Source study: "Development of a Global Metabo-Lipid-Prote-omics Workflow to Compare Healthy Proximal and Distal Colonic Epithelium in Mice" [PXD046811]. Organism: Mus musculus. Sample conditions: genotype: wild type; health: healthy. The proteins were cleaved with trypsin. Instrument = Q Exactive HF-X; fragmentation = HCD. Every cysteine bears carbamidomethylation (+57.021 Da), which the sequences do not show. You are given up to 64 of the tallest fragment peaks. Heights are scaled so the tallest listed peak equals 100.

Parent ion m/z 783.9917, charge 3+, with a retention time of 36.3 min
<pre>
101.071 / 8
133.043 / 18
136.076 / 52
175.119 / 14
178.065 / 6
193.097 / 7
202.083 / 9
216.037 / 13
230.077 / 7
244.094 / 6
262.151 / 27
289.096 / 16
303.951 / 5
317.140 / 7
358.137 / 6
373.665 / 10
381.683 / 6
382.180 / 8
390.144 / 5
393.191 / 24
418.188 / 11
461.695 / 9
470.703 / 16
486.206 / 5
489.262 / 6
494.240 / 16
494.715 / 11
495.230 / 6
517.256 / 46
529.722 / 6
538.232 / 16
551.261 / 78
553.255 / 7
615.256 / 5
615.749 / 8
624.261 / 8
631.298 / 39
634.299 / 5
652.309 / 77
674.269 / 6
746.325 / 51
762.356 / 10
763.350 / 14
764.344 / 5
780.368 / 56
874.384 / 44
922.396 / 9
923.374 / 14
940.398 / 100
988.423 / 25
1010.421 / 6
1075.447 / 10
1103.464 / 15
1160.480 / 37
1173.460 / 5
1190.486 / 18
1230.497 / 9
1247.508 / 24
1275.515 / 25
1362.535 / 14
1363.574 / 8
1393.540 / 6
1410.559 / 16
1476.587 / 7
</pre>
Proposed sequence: RCTVNDQNSDGYCQTGTMSR
Certainty: 99%
Close rivals: n/a
PTMs: only the fixed ones
Formula: C89H144N32O37S3
Calculated monoisotopic mass: 2348.9532 Da
Precursor error: +0.0 ppm
Share of listed intensity explained: 91%
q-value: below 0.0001
Order taken from the database: R1-C2
Assigned peaks: y1 (175.119) | y2 (262.151) | y3 (393.191) | y4 (494.240) | y5 (551.261) | y6 (652.309) | y7 (780.368) | y8 (940.398) | y8^2+ (470.703) | y9 (1103.464) | y10 (1160.480) | y11 (1275.515) | y12 (1362.535) | y13 (1476.587) | b2 (317.140) | b3 (418.188) | b4 (517.256) | b5 (631.298) | b6 (746.325) | b6^2+ (373.665) | b7 (874.384) | b8 (988.423) | b8^2+ (494.715) | b9^2+ (538.232) | b10 (1190.486) | b11 (1247.508) | b11^2+ (624.261) | b12 (1410.559) | y6-H2O (634.299) | y7-H2O (762.356) | y7-H2O^2+ (381.683) | y8-H2O (922.396) | y8-NH3 (923.374) | y8-H2O^2+ (461.695) | b8-NH3^2+ (486.206) | b9-NH3^2+ (529.722) | b10-NH3 (1173.460) | b11-H2O^2+ (615.256) | b11-NH3^2+ (615.749) | b12-NH3 (1393.540) | a4 (489.262) | NS internal (202.083) | ND internal (230.077) | DQ internal (244.094) | CQ internal (289.096) | NDQ internal (358.137) | CQT internal (390.144) | Imm-Q (101.071) | Imm-C(cam) (133.043) | Imm-Y (136.076)